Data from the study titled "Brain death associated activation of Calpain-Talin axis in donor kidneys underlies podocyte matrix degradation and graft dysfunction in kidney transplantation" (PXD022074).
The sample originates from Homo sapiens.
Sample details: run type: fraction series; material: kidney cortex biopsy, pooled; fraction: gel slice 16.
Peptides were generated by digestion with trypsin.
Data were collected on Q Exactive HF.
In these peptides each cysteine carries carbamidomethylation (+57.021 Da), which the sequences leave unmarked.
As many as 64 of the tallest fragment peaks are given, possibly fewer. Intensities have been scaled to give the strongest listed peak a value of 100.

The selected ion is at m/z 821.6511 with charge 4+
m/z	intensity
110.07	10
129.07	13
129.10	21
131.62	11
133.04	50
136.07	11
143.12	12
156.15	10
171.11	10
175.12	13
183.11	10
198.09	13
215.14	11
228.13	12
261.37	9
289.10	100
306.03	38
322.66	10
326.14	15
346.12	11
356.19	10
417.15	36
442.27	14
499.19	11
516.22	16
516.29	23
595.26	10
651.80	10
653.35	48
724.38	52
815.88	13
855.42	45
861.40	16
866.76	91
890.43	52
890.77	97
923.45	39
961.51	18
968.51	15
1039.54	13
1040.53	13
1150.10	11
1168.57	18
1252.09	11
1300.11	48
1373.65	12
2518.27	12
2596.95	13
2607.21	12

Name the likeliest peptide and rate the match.
AGCQVVAPSDMMDGRVEAIKEALMAHGLGNR - 99%

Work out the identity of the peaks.
110.07	Imm-H
129.07	b(2)
133.04	Imm-C(cam)
143.12	internal VA-CO
171.11	internal VA
175.12	y(1)
228.13	internal QV
289.10	b(3)
346.12	internal GCQ
417.15	b(4)
499.19	b(5)-NH3
516.22	b(5)
516.29	y(5)
653.35	y(6)
724.38	y(7)
855.42	y(8)
866.76	y(24) 3+
890.43	y(25) 3+
890.77	y(25) 3+ M+1
923.45	b(26) 3+
961.51	y(18) 2+
968.51	y(9)
1039.54	y(10)
1150.10	y(21) 2+
1168.57	y(11)

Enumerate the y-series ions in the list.
y1, y5, y6, y7, y8, y9, y10, y11, y18, y21, y24 and y25.

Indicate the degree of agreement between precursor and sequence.
The error is +0.7 ppm, given a calculated m/z of 821.6505.

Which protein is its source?
Delta-aminolevulinic acid dehydratase (ALAD, P13716), residues 160 to 190.